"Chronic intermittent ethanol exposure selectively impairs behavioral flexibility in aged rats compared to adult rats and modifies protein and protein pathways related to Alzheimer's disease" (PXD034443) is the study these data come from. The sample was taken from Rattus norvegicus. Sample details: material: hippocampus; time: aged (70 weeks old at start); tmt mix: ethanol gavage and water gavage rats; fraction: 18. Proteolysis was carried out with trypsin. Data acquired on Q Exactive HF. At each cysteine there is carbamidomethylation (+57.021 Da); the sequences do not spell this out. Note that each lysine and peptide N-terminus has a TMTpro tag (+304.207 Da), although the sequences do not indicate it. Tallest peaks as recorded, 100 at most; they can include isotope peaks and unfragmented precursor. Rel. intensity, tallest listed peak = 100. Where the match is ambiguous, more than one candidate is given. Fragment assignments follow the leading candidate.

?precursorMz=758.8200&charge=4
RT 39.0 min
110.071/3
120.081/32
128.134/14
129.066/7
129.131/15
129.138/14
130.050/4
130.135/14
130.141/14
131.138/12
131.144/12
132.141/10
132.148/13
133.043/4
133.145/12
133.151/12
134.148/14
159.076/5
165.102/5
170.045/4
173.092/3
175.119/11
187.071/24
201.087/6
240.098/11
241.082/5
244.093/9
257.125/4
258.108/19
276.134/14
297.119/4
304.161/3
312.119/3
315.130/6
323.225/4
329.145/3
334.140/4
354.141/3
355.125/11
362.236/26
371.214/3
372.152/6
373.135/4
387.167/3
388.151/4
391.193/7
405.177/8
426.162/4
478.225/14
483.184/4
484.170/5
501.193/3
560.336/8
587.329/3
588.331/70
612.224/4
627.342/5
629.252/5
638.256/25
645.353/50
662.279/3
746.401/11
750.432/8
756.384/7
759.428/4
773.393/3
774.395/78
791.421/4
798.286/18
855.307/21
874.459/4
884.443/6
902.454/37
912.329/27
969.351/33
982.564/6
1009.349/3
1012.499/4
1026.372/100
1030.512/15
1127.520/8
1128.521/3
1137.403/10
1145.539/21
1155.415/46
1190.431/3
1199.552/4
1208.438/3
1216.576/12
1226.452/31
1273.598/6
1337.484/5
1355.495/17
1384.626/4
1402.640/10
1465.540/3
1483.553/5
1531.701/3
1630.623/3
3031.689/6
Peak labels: y1 +R at 175.119, y2 +E at 304.161, y3 +S at 391.193, y4 +S at 478.225, y5 +C at 638.256, y6 +C at 798.286, y7 +G at 855.307, y8 +G at 912.329, y9 +G at 969.351, y10 +G at 1026.372, y11 +E at 1155.415, y12 +A at 1226.452, y13 +E at 1355.495, y14 +Q at 1483.553, y15 +F at 1630.623, b1 +G at 362.236, b3 +PE at 588.331, b4 +G at 645.353, b5 +E at 774.395, b6 +Q at 902.454, b7 +Q at 1030.512, b8 +D at 1145.539, b9 +A at 1216.576, b10 +G at 1273.598, b11 +E at 1402.640, y10-NH3 at 1009.349, y11-H2O at 1137.403, y12-H2O at 1208.438, y13-H2O at 1337.484, y14-H2O at 1465.540, b4-H2O at 627.342, b5-H2O at 756.384, b6-H2O at 884.443, b7-H2O at 1012.499, b8-H2O at 1127.520, b9-NH3 at 1199.552, b11-H2O at 1384.626, b12-H2O at 1531.701, a3 at 560.336, a5 at 746.401, a6 at 874.459, internal AG at 129.066, internal EG-CO at 159.076, internal EA-CO at 173.092, internal EG at 187.071, internal EA at 201.087, internal EQ-H2O at 240.098, internal QD at 244.093, internal QQ at 257.125, internal EQ at 258.108, internal FQ at 276.134, internal GEQ-H2O at 297.119, internal GEQ at 315.130, internal QEA at 329.145, internal GEF at 334.140, internal QQD at 372.152, internal DAGE at 373.135, internal EFQ-H2O at 387.167, internal EFQ at 405.177, internal EQQD at 501.193, Imm-F at 120.081, Imm-C(cam) at 133.043, reporter at 128.134, reporter at 129.131, reporter at 129.138, reporter at 130.135, reporter at 130.141, reporter at 131.138, reporter at 131.144, reporter at 132.141, reporter at 132.148, reporter at 133.145, reporter at 133.151, reporter at 134.148, b8-H2O 13C at 1128.521
Proposed sequence: GPEGEQQDAGEFQEAEGGGGCCSSER 0.99
Precursor error: +0.9 ppm
Matched intensity: 91%
Bonds covered: 24 of 25
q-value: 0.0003
From protein: Potassium voltage-gated channel subfamily A member 6 (Kcna6, P17659)
Position in protein: 17-42
Protein's organism: Rattus norvegicus
Stretches of unproven order: P2-E3